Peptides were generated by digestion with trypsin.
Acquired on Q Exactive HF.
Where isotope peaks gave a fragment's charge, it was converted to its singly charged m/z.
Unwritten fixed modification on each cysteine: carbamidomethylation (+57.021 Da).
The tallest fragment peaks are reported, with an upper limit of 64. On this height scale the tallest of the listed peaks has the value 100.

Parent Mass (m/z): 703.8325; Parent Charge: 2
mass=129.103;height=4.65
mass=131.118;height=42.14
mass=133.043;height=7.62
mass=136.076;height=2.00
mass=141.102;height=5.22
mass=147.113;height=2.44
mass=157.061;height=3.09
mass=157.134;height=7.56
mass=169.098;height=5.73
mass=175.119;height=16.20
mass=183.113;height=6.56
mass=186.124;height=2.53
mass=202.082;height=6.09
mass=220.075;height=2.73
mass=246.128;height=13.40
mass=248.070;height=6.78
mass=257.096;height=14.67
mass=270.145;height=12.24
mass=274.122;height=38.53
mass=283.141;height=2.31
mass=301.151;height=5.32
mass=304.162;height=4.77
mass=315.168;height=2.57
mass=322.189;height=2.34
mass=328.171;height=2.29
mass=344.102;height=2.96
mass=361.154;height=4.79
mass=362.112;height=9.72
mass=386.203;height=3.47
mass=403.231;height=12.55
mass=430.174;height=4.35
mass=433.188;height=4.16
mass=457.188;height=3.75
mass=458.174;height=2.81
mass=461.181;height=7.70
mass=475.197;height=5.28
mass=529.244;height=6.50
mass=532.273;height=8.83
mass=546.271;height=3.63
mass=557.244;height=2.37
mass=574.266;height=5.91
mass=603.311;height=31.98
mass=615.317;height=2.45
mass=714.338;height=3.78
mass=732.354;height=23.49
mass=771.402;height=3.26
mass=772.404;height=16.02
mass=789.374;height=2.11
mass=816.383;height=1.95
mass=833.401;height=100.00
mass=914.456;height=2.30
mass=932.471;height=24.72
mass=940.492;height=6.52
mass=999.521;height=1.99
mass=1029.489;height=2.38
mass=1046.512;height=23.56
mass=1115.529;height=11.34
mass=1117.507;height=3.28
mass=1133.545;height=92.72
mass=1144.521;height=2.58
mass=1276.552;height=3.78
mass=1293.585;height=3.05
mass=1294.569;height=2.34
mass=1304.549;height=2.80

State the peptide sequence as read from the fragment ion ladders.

Neutral precursor mass: 1405.650 Da, from m/z 703.8325 at charge 2+.

y ladder from the C-terminus, baseline water + proton = 19.018:
y1 175.119: +156.101 = R
y2 304.162: +129.043 = E
y3 403.231: +99.069 = V
y4 532.273: +129.042 = E
y5 603.311: +71.038 = A
y6 732.354: +129.043 = E
y7 833.401: +101.047 = T
y8 932.471: +99.070 = V
y9 1046.512: +114.041 = N
y10 1133.545: +87.033 = S
y11 1293.585: +160.040 = C(+57.02)
From the end of the y ladder to the whole peptide (MH+): 113.07 = L/I

The b ions, taken from the N-terminus, build up from a proton (1.007):
b2 274.122: +273.115 = perhaps C(+57.02) + L/I, or S + W (order unknown)
b3 361.154: +87.032 = S
b4 475.197: +114.043 = N
b5 574.266: +99.069 = V

It matches LCSNVTEAEVER, which is 1405.651 Da by calculation. Note that the steps do not separate L from I.

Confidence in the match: almost certain
Labelled peaks:
833.401  y7
1133.545  y10
274.122  b2
603.311  y5
932.471  y8
1046.512  y9
732.354  y6
175.119  y1
246.128  a2
403.231  y3
1115.529  y10-H2O
362.112  CSN internal
532.273  y4
461.181  CSNV internal
133.043  imm C(cam)
248.070  CS internal
202.082  SN internal
574.266  b5
301.151  SNV internal
475.197  b4
361.154  b3
304.162  y2
1276.552  y11-NH3
714.338  y6-H2O
457.188  b4-H2O
546.271  a5
386.203  y3-NH3
1293.585  y11
344.102  CSN-H2O internal
458.174  b4-NH3
220.075  CS-CO internal
315.168  NVT internal
1029.489  y9-NH3
557.244  b5-NH3
283.141  SNV-H2O internal
914.456  y8-H2O